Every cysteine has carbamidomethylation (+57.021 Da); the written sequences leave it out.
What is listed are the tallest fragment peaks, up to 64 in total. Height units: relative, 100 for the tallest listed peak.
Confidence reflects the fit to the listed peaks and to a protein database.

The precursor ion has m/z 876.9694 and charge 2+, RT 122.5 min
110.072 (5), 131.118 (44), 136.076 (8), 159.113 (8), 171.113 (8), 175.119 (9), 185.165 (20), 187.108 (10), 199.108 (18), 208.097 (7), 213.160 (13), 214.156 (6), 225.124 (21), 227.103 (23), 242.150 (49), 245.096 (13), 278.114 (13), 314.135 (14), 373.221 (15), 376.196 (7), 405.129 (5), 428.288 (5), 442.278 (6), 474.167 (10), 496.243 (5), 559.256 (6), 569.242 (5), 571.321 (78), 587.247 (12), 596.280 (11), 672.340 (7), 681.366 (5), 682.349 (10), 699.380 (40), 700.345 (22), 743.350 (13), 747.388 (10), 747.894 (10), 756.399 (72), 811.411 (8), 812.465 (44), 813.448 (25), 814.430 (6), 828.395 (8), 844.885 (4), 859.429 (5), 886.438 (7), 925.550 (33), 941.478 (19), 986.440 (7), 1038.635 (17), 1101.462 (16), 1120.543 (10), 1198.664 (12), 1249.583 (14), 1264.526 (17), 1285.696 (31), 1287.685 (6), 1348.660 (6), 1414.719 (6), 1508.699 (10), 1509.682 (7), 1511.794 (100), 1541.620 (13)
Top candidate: LQPESCLLLQPTPTR
Match confidence: 0.99
Mass error: +0.1 ppm
Intensity explained: 63%
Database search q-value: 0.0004
From protein: UTP20 small subunit processome component (UTP20, A0A8V0YC22)
Position in protein: 2066-2080
Organism: Gallus gallus
Measured neutral mass: 1751.924 Da
Stretches of unproven order: L1-Q2, P3-E4, P11-T12, P13-T14
Interpreted peaks: PT-CO internal (171.113); y1+ (175.119); PT internal (199.108); a2+ (214.156); b2-NH3+ (225.124); PE internal (227.103); b2+ (242.150); PES internal (314.135); y3+ (373.221); PESC internal (474.167); y5+ (571.321); PESCL internal (587.247); y6-H2O+ (681.366); y6-NH3+ (682.349); y6+ (699.380); y13-H2O++ (747.388); y13-NH3++ (747.894); y13++ (756.399); y7+ (812.465); b7+ (828.395); y8+ (925.550); b8+ (941.478); y9+ (1038.635); y10+ (1198.664); y11+ (1285.696); y13+ (1511.794)

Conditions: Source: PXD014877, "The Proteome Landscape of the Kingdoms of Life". Sample conditions: organism: Gallus gallus; fraction: high-pH fraction 7. The proteins were cleaved with trypsin. Instrument: Q Exactive, HCD.